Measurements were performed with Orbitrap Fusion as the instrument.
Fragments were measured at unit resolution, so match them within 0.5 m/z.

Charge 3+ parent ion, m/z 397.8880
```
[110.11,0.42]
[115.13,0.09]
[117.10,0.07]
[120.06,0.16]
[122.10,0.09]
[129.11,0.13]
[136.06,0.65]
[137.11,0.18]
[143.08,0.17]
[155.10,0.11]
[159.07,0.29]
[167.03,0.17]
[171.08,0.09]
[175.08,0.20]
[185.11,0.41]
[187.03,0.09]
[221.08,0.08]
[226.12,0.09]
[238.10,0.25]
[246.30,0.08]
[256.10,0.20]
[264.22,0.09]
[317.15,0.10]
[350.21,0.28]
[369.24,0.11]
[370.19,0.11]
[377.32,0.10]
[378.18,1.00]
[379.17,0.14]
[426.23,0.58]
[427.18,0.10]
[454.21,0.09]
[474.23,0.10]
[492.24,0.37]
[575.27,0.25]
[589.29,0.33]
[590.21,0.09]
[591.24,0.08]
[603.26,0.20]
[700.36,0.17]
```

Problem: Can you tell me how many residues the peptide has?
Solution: The peptide has 11 residues.

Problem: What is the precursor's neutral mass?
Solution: The m/z less the proton mass (1.00728), all multiplied by 3, is 1190.642 Da.

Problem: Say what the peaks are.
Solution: b4 = 378.18; imm. Y = 136.06; y4 = 426.23; y1 = 185.11; y5 = 589.29; b5 2+ or y2-H2O = 238.10; b6 = 603.26; y2 = 256.10; y6-NH3 = 700.36; b4 M+1 = 379.17; y3 = 369.24; y4 M+1 = 427.18; y5 M+1 = 590.21; b2 = 264.22

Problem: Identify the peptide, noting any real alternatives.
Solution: R[Label:13C(6)15N(4)]PGGPQYGIAR[Label:13C(6)15N(4)] (near certain, 99%)

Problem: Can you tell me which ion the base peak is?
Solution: The m/z 378.18 peak is b4, meaning the first 4 residues (RPGG), charge 1+.

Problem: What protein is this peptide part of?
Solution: Protein-tyrosine kinase 2-beta (PTK2B, Q14289), residues 412 to 422.

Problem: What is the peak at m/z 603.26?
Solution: The identity of the m/z 603.26 peak is b6: the first 6 residues (RPGGPQ), charge 1+.